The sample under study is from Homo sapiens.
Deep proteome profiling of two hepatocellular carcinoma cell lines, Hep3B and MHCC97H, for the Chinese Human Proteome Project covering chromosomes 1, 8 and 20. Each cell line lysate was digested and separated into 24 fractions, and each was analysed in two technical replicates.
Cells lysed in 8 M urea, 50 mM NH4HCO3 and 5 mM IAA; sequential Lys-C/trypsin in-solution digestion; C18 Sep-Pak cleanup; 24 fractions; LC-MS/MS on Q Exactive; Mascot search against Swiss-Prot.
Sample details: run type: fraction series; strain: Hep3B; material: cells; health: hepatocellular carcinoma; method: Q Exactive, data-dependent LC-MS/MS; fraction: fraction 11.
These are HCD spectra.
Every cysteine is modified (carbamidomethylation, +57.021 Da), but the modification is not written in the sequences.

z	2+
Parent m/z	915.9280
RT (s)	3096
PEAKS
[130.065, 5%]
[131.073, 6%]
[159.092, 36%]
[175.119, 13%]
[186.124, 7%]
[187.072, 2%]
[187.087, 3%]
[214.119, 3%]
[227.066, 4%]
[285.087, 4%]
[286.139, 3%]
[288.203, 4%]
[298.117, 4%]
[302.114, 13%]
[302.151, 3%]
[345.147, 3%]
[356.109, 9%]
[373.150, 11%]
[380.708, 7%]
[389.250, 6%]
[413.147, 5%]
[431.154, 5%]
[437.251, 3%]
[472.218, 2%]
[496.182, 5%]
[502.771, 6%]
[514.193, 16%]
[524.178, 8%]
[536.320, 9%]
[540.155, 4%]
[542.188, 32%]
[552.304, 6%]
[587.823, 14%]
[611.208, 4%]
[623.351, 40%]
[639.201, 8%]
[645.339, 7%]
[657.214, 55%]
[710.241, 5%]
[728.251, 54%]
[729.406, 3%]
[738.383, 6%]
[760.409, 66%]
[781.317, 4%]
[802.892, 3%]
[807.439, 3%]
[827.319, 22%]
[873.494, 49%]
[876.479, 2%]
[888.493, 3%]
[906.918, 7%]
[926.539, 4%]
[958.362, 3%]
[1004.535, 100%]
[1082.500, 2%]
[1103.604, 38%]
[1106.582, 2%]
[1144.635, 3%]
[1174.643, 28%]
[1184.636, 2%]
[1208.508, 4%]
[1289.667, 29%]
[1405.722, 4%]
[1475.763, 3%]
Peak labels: [(159.092, "W immonium"), (175.119, "y1"), (187.072, "int(DA)"), (227.066, "b2"), (286.139, "int(DAV)"), (288.203, "y2"), (302.114, "int(WD)"), (302.151, "int(AVM)"), (356.109, "b3"), (373.150, "int(WDA)"), (389.250, "y3"), (413.147, "int(DEW-H2O)"), (431.154, "int(DEW)"), (437.251, "y7(2+)"), (472.218, "int(WDAV)"), (502.771, "y8(2+)"), (514.193, "a4"), (524.178, "b4-H2O"), (536.320, "y4"), (542.188, "b4"), (552.304, "y9(2+)"), (587.823, "y10(2+)"), (623.351, "y5"), (639.201, "b5-H2O"), (645.339, "y11(2+)"), (657.214, "b5"), (710.241, "b6-H2O"), (728.251, "b6"), (738.383, "y12(2+)"), (760.409, "y6"), (802.892, "y13(2+)"), (827.319, "b7"), (873.494, "y7"), (906.918, "prec-H2O(2+)"), (958.362, "b8"), (1004.535, "y8"), (1103.604, "y9"), (1174.643, "y10"), (1208.508, "b10"), (1289.667, "y11")]
Putative IDs:
#1 (-17.03)-QDEWDAVMLHSFTLR, almost certain, 99%
PTMs: cyclisation to pyroglutamate on the N-terminus
Molecular formula: C82H119N21O25S
Calculated mass: 1829.8407 Da
Mass error: +0.4 ppm
Matched intensity: 89%
Cleavages seen: 13 of 14
Source protein: Pre-mRNA-processing factor 19 (PRPF19, Q9UMS4)
Species: Homo sapiens
Neutral mass: 1829.841 Da